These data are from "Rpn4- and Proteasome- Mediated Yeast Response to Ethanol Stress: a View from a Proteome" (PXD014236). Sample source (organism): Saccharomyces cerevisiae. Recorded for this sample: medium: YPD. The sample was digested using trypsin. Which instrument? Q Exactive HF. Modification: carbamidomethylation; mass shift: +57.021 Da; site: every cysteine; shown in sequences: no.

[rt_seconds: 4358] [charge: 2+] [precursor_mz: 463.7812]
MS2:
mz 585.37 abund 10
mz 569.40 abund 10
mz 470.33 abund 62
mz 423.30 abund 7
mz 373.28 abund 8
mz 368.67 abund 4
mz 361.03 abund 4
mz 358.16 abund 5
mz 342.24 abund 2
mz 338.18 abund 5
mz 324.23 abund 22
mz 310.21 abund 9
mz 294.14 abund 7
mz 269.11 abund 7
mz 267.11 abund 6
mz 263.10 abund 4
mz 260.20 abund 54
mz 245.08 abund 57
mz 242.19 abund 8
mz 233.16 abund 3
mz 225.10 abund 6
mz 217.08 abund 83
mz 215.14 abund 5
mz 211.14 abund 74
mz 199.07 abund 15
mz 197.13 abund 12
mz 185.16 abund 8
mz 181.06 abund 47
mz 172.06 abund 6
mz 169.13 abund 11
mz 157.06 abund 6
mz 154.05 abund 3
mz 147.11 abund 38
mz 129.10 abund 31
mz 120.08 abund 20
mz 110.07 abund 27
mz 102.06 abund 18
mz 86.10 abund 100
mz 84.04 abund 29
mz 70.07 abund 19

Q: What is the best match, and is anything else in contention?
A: DELVPLIK (99%)

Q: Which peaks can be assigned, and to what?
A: imm. P at 70.07, imm. E-18 at 84.04, imm. L/I at 86.10, imm. E at 102.06, y1-18 at 129.10, y1 at 147.11, int. VP-28 at 169.13, int. VP at 197.13, int. PL at 211.14, a2 at 217.08, y2-18 at 242.19, b2 at 245.08, y2 at 260.20, int. LVP at 310.21, int. PLI at 324.23, b3 at 358.16, y3 at 373.28, int. LVPL at 423.30, y4 at 470.33, y5 at 569.40

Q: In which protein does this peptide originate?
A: Clustered mitochondria protein 1 (CLU1, Q03690), residues 803 to 810.

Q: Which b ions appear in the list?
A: b2 and b3.

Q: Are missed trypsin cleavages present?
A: The peptide contains none.

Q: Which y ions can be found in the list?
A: y1, y2, y3, y4 and y5.